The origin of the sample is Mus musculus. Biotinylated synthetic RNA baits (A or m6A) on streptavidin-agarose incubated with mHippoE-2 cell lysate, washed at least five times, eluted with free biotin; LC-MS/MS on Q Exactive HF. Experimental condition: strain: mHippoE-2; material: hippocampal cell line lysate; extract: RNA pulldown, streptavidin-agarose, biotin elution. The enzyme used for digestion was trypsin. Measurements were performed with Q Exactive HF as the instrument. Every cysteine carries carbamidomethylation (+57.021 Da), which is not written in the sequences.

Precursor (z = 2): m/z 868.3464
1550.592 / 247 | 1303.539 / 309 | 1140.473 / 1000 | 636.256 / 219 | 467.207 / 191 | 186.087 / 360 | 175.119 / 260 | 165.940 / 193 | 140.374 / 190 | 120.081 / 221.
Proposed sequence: NASCYFDIEWCDR (prob. 0.90)
Mods: only the fixed ones
Elemental formula: C74H102N20O25S2
Calculated mass: 1734.6766 Da
Precursor mass error: +0.9 ppm
Backbone bonds with an ion: 5 of 12
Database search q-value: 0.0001
Protein match: Fascin (Fscn1, Q61553)
Protein's organism: Mus musculus
Fragment annotation:
1550.592 / 247 y11 | 1303.539 / 309 y9 | 1140.473 / 1000 y8 | 636.256 / 219 y4 | 467.207 / 191 n/a | 186.087 / 360 b2 | 175.119 / 260 y1 | 165.940 / 193 n/a | 140.374 / 190 n/a | 120.081 / 221 imm F.